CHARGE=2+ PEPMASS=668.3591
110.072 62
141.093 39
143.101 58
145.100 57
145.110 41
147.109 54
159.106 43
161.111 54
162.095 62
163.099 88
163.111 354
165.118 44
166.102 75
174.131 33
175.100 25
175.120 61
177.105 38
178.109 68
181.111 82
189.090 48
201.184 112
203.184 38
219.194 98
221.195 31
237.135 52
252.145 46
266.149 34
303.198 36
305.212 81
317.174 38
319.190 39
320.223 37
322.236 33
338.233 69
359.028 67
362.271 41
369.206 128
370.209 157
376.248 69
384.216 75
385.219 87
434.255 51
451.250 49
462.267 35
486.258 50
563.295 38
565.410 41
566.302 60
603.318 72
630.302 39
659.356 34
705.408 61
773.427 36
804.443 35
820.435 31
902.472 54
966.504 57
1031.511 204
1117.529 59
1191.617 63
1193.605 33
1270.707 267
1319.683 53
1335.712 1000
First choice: (itraq8)-EELQQTAGR - 45%; something unlisted - 55%
Observed mass: 1334.704 Da
Ion assignments: 175.120 y1+ | 305.212 intact tag | 434.255 b1+ | 563.295 b2+ | 659.356 precursor-H2O++ | 773.427 y7+ | 804.443 b4+ | 902.472 y8+ | 1335.712 precursor+

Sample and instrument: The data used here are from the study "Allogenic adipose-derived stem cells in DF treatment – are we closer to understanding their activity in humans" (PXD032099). organism=Homo sapiens. The enzyme used for digestion was trypsin. Note that the instrument was Q Exactive. Note that fragments of known charge are reported as if singly charged.